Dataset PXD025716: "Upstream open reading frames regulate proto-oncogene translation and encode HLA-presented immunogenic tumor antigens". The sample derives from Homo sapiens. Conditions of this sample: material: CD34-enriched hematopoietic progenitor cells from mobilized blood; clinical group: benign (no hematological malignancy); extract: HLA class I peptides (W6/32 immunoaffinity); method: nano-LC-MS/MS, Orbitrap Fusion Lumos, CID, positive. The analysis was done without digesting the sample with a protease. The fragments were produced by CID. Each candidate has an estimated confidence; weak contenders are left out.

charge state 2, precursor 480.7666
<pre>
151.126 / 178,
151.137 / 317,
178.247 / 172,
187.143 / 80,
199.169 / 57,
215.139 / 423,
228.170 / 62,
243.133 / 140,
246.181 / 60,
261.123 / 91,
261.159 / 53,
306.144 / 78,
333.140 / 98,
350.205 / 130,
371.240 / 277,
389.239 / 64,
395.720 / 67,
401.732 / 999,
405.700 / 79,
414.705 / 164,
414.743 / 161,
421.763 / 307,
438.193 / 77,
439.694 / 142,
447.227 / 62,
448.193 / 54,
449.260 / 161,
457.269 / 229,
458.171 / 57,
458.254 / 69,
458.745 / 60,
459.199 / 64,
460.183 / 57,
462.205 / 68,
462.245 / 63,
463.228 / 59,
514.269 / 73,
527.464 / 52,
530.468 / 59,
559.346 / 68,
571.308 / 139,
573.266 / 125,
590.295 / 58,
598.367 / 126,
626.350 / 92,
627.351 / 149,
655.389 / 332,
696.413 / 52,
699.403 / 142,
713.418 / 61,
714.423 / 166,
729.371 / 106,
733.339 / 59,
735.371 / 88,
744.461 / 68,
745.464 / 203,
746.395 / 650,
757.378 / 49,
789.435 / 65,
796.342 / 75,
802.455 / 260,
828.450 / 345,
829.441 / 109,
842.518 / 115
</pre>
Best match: SAFGNLRPV
Estimated confidence: near certain, 99%
Also possible: none
Calculated mass: 959.5189 Da
Matched intensity: 39%
Bonds covered: 5 of 8
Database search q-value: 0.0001
Order not shown by the fragments: S1-A2, N5-L6, P8-V9
Matched peaks:
<pre>
151.126 / 178 (unknown),
151.137 / 317 (unknown),
178.247 / 172 (unknown),
187.143 / 80 (unknown),
199.169 / 57 (unknown),
215.139 / 423 (y2),
228.170 / 62 (unknown),
243.133 / 140 (unknown),
246.181 / 60 (unknown),
261.123 / 91 (unknown),
261.159 / 53 (unknown),
306.144 / 78 (b3),
333.140 / 98 (unknown),
350.205 / 130 (unknown),
371.240 / 277 (y3),
389.239 / 64 (unknown),
395.720 / 67 (unknown),
401.732 / 999 (y7^2+),
405.700 / 79 (unknown),
414.705 / 164 (unknown),
414.743 / 161 (unknown),
421.763 / 307 (unknown),
438.193 / 77 (unknown),
439.694 / 142 (unknown),
447.227 / 62 (unknown),
448.193 / 54 (unknown),
449.260 / 161 (unknown),
457.269 / 229 (unknown),
458.171 / 57 (unknown),
458.254 / 69 (unknown),
458.745 / 60 (unknown),
459.199 / 64 (b5-H2O),
460.183 / 57 (b5-NH3),
462.205 / 68 (unknown),
462.245 / 63 (unknown),
463.228 / 59 (unknown),
514.269 / 73 (unknown),
527.464 / 52 (unknown),
530.468 / 59 (unknown),
559.346 / 68 (unknown),
571.308 / 139 (unknown),
573.266 / 125 (b6-NH3),
590.295 / 58 (b6),
598.367 / 126 (y5),
626.350 / 92 (unknown),
627.351 / 149 (unknown),
655.389 / 332 (y6),
696.413 / 52 (unknown),
699.403 / 142 (unknown),
713.418 / 61 (unknown),
714.423 / 166 (unknown),
729.371 / 106 (b7-NH3),
733.339 / 59 (unknown),
735.371 / 88 (unknown),
744.461 / 68 (unknown),
745.464 / 203 (unknown),
746.395 / 650 (b7),
757.378 / 49 (unknown),
789.435 / 65 (unknown),
796.342 / 75 (unknown),
802.455 / 260 (y7),
828.450 / 345 (unknown),
829.441 / 109 (unknown),
842.518 / 115 (unknown)
</pre>